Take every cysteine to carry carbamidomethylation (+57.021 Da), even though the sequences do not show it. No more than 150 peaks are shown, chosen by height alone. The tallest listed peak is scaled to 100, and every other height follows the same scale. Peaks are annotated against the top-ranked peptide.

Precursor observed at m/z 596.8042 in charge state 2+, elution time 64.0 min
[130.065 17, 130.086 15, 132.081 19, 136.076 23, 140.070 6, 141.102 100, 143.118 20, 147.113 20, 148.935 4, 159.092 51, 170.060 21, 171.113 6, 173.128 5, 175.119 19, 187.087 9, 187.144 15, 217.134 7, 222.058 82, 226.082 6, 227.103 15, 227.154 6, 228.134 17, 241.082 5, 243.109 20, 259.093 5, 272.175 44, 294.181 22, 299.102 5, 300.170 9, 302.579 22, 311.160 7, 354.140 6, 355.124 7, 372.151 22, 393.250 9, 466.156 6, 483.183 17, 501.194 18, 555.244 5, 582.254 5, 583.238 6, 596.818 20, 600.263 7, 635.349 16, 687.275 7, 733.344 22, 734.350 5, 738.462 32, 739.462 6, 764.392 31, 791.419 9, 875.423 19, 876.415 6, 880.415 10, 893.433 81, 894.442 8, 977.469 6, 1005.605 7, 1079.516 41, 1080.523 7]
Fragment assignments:
m/z 147.113: y1
m/z 294.181: y2
m/z 393.250: y3
m/z 635.349: y5
m/z 764.392: y6
m/z 893.433: y7
m/z 1079.516: y8
m/z 300.170: b2
m/z 130.086: y1-NH3
m/z 875.423: y7-H2O
m/z 876.415: y7-NH3
m/z 272.175: a2
m/z 354.140: internal ENQ-H2O
m/z 372.151: internal ENQ
m/z 501.194: internal EENQ
m/z 159.092: imm W
m/z 894.442: y7 isotope
m/z 1080.523: y8 isotope
Possible peptides:
1) IWEENQVFK 99%
Chemical formula: C56H81N13O16 | Share of listed intensity explained: 40% | Bonds covered: 7 of 8 | Taxon: Cajanus cajan | Observed mass: 1191.594 Da | Order not fixed by the main ion series: N5-Q6

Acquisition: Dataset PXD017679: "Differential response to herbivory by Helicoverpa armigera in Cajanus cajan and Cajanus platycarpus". The sample under study is from Cajanus cajan. Sample conditions: material: leaf. Cleaved with trypsin. Run on Q Exactive HF.